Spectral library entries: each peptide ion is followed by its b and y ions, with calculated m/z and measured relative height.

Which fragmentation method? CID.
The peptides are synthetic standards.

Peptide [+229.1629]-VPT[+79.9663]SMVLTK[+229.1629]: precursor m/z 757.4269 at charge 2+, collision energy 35
(329.239 92) = b1+ | (345.242 3) = y4++ | (376.276 29) = y1+ | (426.291 4) = b2+ | (477.323 17) = y2+ | (544.785 25) = y7++
(590.407 27) = y3+ | (593.311 9) = y8++ | (607.305 16) = b3+ | (689.476 30) = y4+ | (694.337 42) = b4+ | (820.516 21) = y5+
(825.378 10) = b5+ | (907.548 100) = y6+ | (924.446 16) = b6+ | (1037.530 6) = b7+ | (1088.562 57) = y7+ | (1138.578 3) = b8+
(1185.615 57) = y8+

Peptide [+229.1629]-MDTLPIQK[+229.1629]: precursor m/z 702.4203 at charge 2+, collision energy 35
(361.211 10) = b1+ | (376.276 19) = y1+ | (476.238 70) = b2+ | (504.334 21) = y2+ | (577.285 34) = b3+ | (617.418 4) = y3+
(690.369 50) = b4+ | (714.471 100) = y4+ | (787.422 4) = b5+ | (827.555 15) = y5+ | (900.506 10) = b6+ | (928.603 47) = y6+
(1028.565 9) = b7+ | (1043.630 15) = y7+

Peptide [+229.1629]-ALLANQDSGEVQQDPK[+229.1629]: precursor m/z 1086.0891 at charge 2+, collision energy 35
(376.276 5) = y1+ | (414.291 6) = b2+ | (473.328 100) = y2+ | (527.375 8) = b3+ | (588.355 3) = y3+ | (598.413 8) = b4+
(712.456 6) = b5+ | (716.414 3) = y4+ | (840.514 7) = b6+ | (844.473 5) = y5+ | (943.541 6) = y6+ | (955.541 32) = b7+
(1042.573 5) = b8+ | (1099.594 1) = b9+ | (1129.605 4) = y8+ | (1216.637 21) = y9+ | (1228.637 11) = b10+ | (1327.706 12) = b11+
(1331.664 5) = y10+ | (1455.764 7) = b12+ | (1459.723 2) = y11+ | (1573.766 5) = y12+ | (1583.823 5) = b13+ | (1644.803 5) = y13+
(1698.850 86) = b14+ | (1757.887 2) = y14+ | (1870.971 1) = y15+

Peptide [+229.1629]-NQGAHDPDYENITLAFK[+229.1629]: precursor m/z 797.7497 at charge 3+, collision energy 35
(344.213 2) = b1+ | (376.276 36) = y1+ | (404.760 11) = y5++ | (472.272 4) = b2+ | (475.238 5) = b7++ | (523.344 86) = y2+
(529.293 4) = b3+ | (532.752 21) = b8++ | (582.845 3) = y8++ | (594.381 100) = y3+ | (600.330 16) = b4+ | (614.283 18) = b9++
(664.377 16) = y9++ | (678.805 31) = b10++ | (707.465 44) = y4+ | (721.890 5) = y10++ | (735.826 78) = b11++ | (737.389 14) = b5+
(770.416 23) = y11++ | (808.513 76) = y5+ | (827.930 4) = y12++ | (842.892 49) = b13++ | (852.416 43) = b6+ | (896.459 4) = y13++
(899.434 52) = b14++ | (921.597 14) = y6+ | (931.978 2) = y14++ | (934.952 53) = b15++ | (949.469 2) = b7+ | (960.489 4) = y15++
(1008.487 19) = b16++ | (1024.518 5) = y16++ | (1035.640 18) = y7+ | (1064.496 8) = b8+ | (1164.683 11) = y8+ | (1227.559 2) = b9+
(1327.746 3) = y9+ | (1356.602 2) = b10+ | (1539.826 3) = y11+

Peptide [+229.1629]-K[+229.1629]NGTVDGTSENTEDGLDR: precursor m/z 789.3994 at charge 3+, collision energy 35
(230.629 5) = y4++ | (290.146 1) = y2+ | (351.239 3) = b2++ | (352.664 2) = y6++ | (379.750 2) = b3++ | (430.274 10) = b4++
(460.251 38) = y4+ | (479.808 6) = b5++ | (537.321 100) = b6++ | (565.832 7) = b7++ | (575.278 10) = y5+ | (587.428 9) = b1+
(616.356 11) = b8++ | (618.771 3) = y11++ | (659.872 7) = b9++ | (701.471 12) = b2+ | (704.321 10) = y6+ | (724.393 18) = b10++
(754.329 3) = y14++ | (758.492 9) = b3+ | (781.415 4) = b11++ | (804.853 1) = y15++ | (805.369 4) = y7+ | (831.939 5) = b12++
(833.364 1) = y16++ | (859.540 5) = b4+ | (896.460 9) = b13++ | (919.412 11) = y8+ | (953.973 63) = b14++ | (958.609 3) = b5+
(982.484 4) = b15++ | (1039.026 4) = b16++ | (1048.454 4) = y9+ | (1073.635 12) = b6+ | (1096.540 29) = b17++ | (1135.486 8) = y10+
(1236.534 3) = y11+ | (1293.555 29) = y12+ | (1408.582 4) = y13+

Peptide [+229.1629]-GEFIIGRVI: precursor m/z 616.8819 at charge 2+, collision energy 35
(231.170 3) = y2+ | (279.192 1) = y5++ | (287.192 5) = b1+ | (387.271 2) = y3+ | (409.268 2) = y7++ | (416.234 25) = b2+
(444.293 9) = y4+ | (501.800 100) = b7++ | (551.335 24) = b8++ | (557.377 11) = y5+ | (563.303 23) = b3+ | (670.461 9) = y6+
(676.387 62) = b4+ | (789.471 36) = b5+ | (817.529 31) = y7+ | (846.492 11) = b6+ | (946.572 5) = y8+

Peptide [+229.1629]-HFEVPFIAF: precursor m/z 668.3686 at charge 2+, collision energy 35
(237.123 3) = y2+ | (350.207 3) = y3+ | (367.229 1) = b1+ | (371.708 4) = b4++ | (420.234 17) = b5++ | (493.768 59) = b6++
(514.298 1) = b2+ | (550.311 82) = b7++ | (585.829 86) = b8++ | (594.329 48) = y5+ | (643.340 7) = b3+ | (693.397 2) = y6+
(742.409 100) = b4+ | (986.530 20) = b6+ | (1099.614 8) = b7+ | (1170.651 1) = b8+

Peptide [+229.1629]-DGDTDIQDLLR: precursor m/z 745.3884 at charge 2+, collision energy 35
(288.203 2) = y2+ | (345.197 18) = b1+ | (401.287 54) = y3+ | (402.219 8) = b2+ | (516.314 9) = y4+ | (517.246 84) = b3+
(618.293 6) = b4+ | (644.373 4) = y5+ | (733.320 95) = b5+ | (757.457 100) = y6+ | (846.404 20) = b6+ | (872.484 5) = y7+
(973.531 74) = y8+ | (974.463 39) = b7+ | (1088.558 6) = y9+ | (1089.490 82) = b8+ | (1145.580 26) = y10+ | (1202.574 12) = b9+
(1315.658 13) = b10+

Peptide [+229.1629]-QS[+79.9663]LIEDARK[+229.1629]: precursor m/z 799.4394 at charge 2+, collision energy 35
(358.229 8) = b1+ | (376.276 15) = y1+ | (525.227 2) = b2+ | (532.377 4) = y2+ | (603.414 100) = y3+ | (611.805 2) = b8++
(620.829 2) = y8++ | (638.311 1) = b3+ | (718.441 23) = y4+ | (847.484 10) = y5+ | (880.438 8) = b5+ | (960.568 8) = y6+
(995.465 41) = b6+ | (1066.502 2) = b7+ | (1073.652 15) = y7+ | (1222.603 4) = b8+ | (1240.650 2) = y8+

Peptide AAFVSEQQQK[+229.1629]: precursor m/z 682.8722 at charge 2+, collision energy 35
(290.150 28) = b3+ | (376.276 93) = y1+ | (389.218 27) = b4+ | (445.251 3) = y5++ | (476.250 12) = b5+ | (488.767 17) = y6++
(504.334 70) = y2+ | (538.301 42) = y7++ | (605.293 26) = b6+ | (611.835 65) = y8++ | (632.393 72) = y3+ | (647.354 4) = y9++
(733.352 25) = b7+ | (760.451 50) = y4+ | (861.410 46) = b8+ | (889.494 35) = y5+ | (976.526 100) = y6+ | (989.469 50) = b9+
(1075.594 7) = y7+

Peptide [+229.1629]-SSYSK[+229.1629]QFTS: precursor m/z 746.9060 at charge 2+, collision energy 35
(317.202 8) = b1+ | (404.234 7) = b2+ | (506.297 23) = b5++ | (567.298 9) = b3+ | (570.327 76) = b6++ | (643.861 100) = b7++
(654.330 6) = b4+ | (694.385 75) = b8++ | (839.482 8) = y5+ | (926.514 16) = y6+ | (1011.588 5) = b5+ | (1089.578 10) = y7+
(1139.646 2) = b6+ | (1176.610 15) = y8+

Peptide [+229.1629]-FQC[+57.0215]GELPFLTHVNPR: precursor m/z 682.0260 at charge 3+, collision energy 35
(272.172 7) = y2+ | (311.675 8) = y5++ | (362.198 8) = y6++ | (377.239 4) = b1+ | (386.215 16) = y3+ | (418.741 9) = y7++
(485.283 34) = y4+ | (492.275 5) = y8++ | (505.297 11) = b2+ | (540.801 74) = y9++ | (597.343 22) = y10++ | (622.342 41) = y5+
(661.864 3) = y11++ | (665.328 12) = b3+ | (722.349 8) = b4+ | (723.390 52) = y6+ | (770.390 2) = y13++ | (780.398 9) = b11++
(829.932 22) = b12++ | (834.420 3) = y14++ | (836.474 22) = y7+ | (851.392 68) = b5+ | (886.953 22) = b13++ | (935.480 2) = b14++
(964.476 100) = b6+ | (983.542 12) = y8+ | (1080.595 48) = y9+ | (1193.679 2) = y10+ | (1208.597 10) = b8+ | (1321.681 4) = b9+
(1322.722 3) = y11+ | (1422.729 4) = b10+